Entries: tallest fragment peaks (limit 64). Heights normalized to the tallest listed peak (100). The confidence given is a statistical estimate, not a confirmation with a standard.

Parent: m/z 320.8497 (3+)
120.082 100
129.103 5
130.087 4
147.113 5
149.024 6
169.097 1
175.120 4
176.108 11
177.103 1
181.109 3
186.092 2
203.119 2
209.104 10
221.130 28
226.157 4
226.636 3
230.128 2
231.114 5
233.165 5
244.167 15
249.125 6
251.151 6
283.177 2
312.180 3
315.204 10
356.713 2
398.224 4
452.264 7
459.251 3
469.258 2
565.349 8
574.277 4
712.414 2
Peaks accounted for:
- y1 +K, 147.113
- y2 +P, 244.167
- y3 +A, 315.204
- y4 +H, 452.264
- y4++, 226.636
- y5 +L, 565.349
- y5++, 283.177
- y6 +F, 712.414
- y6++, 356.713
- b2 +FT, 249.125
- y1-H2O, 129.103
- y1-NH3, 130.087
- y2-H2O, 226.157
- b2-H2O, 231.114
- a2, 221.130
- int AP, 169.097
- int HA-CO, 181.109
- int HA, 209.104
- int LH, 251.151
- int FLH, 398.224
- int FLHA, 469.258
- immonium F, 120.082
Possible peptides:
  FTFLHAPK - 99%
Modified residues: none
Elemental formula: C48H69N11O10
Calculated monoisotopic mass: 959.5229 Da
Error: +4.6 ppm
Explained intensity: 84%
Cleavages seen: 6 of 7
Observed mass: 959.527 Da
Residues whose order the peaks leave open: F1-T2

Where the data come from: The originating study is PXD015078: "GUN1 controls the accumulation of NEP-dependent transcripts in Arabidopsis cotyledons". Sample origin: Arabidopsis thaliana. Sample conditions: strain: Col-0; genotype: wild type; material: seedlings (cotyledons); treatment: lincomycin; time: 6 days after sowing; extract: soluble protein fraction. The protease used was trypsin. MS instrument: Q Exactive.